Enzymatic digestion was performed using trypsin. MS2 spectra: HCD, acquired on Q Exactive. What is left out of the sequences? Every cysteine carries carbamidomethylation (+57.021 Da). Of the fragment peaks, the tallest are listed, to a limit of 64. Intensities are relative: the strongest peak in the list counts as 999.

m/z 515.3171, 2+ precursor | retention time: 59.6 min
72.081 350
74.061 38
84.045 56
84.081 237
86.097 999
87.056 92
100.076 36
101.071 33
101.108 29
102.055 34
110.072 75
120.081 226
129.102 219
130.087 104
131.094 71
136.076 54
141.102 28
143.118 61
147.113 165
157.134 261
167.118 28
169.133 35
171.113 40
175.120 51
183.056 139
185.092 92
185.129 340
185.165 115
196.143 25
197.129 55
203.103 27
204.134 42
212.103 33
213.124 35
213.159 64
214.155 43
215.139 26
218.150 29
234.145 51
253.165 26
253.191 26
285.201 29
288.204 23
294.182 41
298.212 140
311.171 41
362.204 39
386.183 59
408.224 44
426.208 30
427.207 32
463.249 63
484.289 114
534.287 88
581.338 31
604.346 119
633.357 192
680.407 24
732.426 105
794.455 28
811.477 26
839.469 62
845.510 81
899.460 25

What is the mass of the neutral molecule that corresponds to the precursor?
Applying (m/z − 1.00728) × 2 yields 1028.620 Da.

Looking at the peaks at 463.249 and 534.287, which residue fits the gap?
They sit 71.038 apart, and that matches alanine (A) (residue mass 71.037).

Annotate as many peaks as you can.
86.097 is imm. L/I, 72.081 is imm. V, 185.129 is b2, 157.134 is a2, 84.081 is imm. K-NH3, 129.102 is y1-H2O, 633.357 is y7, 147.113 is y1, 298.212 is b3, 185.165 is int(LV-CO), 732.426 is y8, 130.087 is y1-NH3, 534.287 is y6, 845.510 is y9, 213.159 is int(LV), 463.249 is y5, 143.118 is int(VA-CO), 234.145 is y2, 171.113 is int(VA), 362.204 is y4, 74.061 is imm. T, 101.108 is imm. K, 167.118 is b2-H2O

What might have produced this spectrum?
ALLVVATGASK - firm

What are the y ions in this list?
y1, y2, y4, y5, y6, y7, y8 and y9.

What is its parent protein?
6-phosphogluconolactonase (B5FXQ4), residues 192 to 202; it is shared, with other genes numbering 2.